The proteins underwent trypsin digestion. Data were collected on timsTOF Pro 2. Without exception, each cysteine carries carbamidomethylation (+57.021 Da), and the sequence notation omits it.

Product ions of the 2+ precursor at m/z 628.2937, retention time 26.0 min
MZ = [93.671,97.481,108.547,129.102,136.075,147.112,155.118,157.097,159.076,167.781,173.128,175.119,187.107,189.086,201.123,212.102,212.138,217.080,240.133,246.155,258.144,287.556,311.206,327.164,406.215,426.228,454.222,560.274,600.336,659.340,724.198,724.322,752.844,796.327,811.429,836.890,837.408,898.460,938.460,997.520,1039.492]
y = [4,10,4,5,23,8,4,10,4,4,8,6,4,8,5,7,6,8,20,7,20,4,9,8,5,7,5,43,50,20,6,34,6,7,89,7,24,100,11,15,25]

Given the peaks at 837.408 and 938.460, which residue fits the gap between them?
The gap equals 101.052 and corresponds to threonine (T), which has a residue mass of 101.048.

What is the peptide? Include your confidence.
SETTLEEYQR
Match confidence: firm, 99%

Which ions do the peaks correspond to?
ion	m/z
y5	724.322
y8	1039.492
y6	837.408
immonium Y	136.075
y7	938.460
a2	189.086
b2	217.080
y1	175.119

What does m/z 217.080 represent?
m/z 217.080 is identified as b2, representing the first 2 residues (SE), charge 1+.

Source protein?
tryptophan--tRNA ligase (GSPATT00001942001, A0D783), residues 144 to 153.

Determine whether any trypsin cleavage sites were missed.
The peptide contains none.